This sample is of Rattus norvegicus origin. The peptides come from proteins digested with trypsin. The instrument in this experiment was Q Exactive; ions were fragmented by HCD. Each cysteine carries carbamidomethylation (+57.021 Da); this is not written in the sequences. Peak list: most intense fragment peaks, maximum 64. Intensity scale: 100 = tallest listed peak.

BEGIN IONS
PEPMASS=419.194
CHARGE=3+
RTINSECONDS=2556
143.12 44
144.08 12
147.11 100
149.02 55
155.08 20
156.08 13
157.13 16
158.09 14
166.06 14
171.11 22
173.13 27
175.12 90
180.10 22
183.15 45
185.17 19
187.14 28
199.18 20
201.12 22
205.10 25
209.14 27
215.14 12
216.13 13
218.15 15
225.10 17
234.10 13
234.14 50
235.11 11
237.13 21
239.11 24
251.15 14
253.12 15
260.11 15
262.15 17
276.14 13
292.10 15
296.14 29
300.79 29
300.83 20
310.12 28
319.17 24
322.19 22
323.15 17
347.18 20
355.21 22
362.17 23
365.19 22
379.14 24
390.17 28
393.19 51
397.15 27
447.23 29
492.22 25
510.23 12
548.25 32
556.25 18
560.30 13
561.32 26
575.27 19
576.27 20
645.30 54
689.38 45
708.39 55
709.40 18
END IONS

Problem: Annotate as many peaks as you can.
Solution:
- 253.12: y2 +YA
- 390.17: y3 +H
- 548.25: y5 +GT
- 645.30: y6 +P
- 323.15: y6++
- 310.12: b3 +GDH
- 397.15: b4 +S
- 510.23: b5 +L
- 235.11: y2-H2O
- 292.10: b3-H2O
- 379.14: b4-H2O
- 492.22: b5-H2O

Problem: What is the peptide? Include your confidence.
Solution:
1. GDHSLTPGTHYA (firm)

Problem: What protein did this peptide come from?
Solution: Calcium release-activated calcium channel protein 1 (Orai1, Q5M848), residues 293 to 304 (other genes whose proteins hold it: 1).

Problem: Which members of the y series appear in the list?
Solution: y2, y3, y5 and y6.

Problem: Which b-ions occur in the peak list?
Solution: b3, b4 and b5.